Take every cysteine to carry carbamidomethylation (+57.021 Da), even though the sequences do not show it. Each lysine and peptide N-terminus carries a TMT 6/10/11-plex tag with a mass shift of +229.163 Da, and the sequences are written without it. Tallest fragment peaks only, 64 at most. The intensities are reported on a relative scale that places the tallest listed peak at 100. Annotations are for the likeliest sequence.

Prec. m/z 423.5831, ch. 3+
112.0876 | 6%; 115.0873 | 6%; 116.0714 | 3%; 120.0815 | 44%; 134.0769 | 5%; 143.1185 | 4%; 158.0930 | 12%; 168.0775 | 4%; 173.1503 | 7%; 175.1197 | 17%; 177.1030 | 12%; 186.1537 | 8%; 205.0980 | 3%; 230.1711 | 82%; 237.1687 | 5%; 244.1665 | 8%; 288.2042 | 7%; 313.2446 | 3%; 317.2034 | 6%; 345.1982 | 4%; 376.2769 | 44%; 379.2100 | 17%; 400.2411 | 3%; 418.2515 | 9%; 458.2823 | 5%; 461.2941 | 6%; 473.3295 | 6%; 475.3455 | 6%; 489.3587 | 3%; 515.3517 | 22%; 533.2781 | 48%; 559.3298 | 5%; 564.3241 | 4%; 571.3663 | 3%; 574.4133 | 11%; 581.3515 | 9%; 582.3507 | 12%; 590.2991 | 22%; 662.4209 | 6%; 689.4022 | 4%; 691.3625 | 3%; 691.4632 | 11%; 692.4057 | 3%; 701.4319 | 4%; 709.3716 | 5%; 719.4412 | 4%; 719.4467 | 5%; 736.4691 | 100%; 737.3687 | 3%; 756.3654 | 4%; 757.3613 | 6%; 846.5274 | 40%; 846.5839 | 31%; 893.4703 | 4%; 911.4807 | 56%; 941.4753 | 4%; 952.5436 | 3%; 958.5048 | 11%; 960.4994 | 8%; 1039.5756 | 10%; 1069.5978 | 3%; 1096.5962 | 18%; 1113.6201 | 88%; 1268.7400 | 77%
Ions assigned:
- 736.47: y4
- 230.17: intact tag
- 1268.74: precursor
- 533.28: b3
- 120.08: F immonium
- 376.28: y1
- 590.30: b4
- 515.35: y2-NH3
- 418.25: b2
- 317.20: b1
- 112.09: R-NH3 immonium
- 662.42: y3-NH3
- 709.37: a5
- 893.47: b6
- 719.44: y4-NH3
- 737.37: b5
- 952.54: y6
- 400.24: b2-H2O
Peptide matches:
* STDGFRK: 99%
Modifications: only the fixed ones
Formula: C50[13C]8H95N13[15N]2O16
Monoisotopic mass: 1267.7290 Da
Precursor mass error: -1.2 ppm
Cleavages seen: 6 of 6
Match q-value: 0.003
Protein match: DUF2059 domain-containing protein (H16_A0790, Q0KDI4)
Position in protein: 107-113
Species: Cupriavidus necator
Measured neutral mass: 1267.727 Da

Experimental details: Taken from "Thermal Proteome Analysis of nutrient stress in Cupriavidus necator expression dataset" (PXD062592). The biological source of the sample is Cupriavidus necator H16. Experimental condition: strain: H16; material: cells. enzyme=trypsin. Which instrument? Q Exactive. Fragment m/z values are singly charged equivalents where a charge could be assigned, and as recorded otherwise.